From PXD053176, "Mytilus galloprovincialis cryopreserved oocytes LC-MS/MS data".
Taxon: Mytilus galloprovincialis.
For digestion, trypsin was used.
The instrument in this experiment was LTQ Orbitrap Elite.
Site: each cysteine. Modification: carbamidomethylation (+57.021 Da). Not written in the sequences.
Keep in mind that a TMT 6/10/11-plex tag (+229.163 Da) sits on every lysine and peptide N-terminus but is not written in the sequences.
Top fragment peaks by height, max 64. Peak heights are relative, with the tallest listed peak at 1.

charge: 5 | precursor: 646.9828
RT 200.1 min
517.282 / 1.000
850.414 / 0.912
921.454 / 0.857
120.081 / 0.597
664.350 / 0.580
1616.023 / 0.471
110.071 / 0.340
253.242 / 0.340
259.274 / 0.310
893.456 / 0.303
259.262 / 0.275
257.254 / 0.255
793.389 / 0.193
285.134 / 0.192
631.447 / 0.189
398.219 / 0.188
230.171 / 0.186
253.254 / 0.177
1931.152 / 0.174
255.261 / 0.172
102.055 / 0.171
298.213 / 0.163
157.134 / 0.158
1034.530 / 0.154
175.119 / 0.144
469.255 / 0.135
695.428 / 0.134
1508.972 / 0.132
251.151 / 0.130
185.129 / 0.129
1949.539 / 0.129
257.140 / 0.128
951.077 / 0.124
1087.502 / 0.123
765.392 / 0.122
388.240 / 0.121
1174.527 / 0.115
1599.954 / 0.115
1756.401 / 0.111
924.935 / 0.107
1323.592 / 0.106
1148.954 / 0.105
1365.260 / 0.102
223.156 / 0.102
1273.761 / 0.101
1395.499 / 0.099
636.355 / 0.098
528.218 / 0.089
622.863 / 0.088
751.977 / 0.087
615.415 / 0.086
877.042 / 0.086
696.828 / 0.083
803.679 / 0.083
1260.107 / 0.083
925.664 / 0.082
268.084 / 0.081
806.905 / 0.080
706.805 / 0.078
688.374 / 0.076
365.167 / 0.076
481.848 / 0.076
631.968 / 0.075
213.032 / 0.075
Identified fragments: 175.119 -> y1 +R, 631.447 -> y3 +KV, 695.428 -> y8++, 751.977 -> y9++ +I, 1616.023 -> y10 +L, 877.042 -> y11++ +H, 388.240 -> b2 +GT, 517.282 -> b3 +E, 664.350 -> b4 +F, 793.389 -> b5 +E, 850.414 -> b6 +G, 921.454 -> b7 +A, 1034.530 -> b8 +I, 636.355 -> a4, 765.392 -> a5, 893.456 -> a7, 157.134 -> int AI-CO, 185.129 -> int AI, 223.156 -> int HL-CO, 251.151 -> int HL, 257.140 -> int FH-CO, 285.134 -> int FH, 298.213 -> int AII, 398.219 -> int LFH, 469.255 -> int ALFH, 102.055 -> Imm-E, 110.071 -> Imm-H, 120.081 -> Imm-F, 230.171 -> cleaved tag
Possible identities:
1. GTEFEGAIIALFHLIATKNDKVR, 99%
Mods: only the fixed ones
Monoisotopic mass: 3229.8796 Da
Bonds covered: 13 of 22
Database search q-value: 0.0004
Organism: Mytilus galloprovincialis
Precursor neutral mass: 3229.878 Da
Order not fixed by the main ion series: G1-T2, I9-F12, A16-D20, K21-V22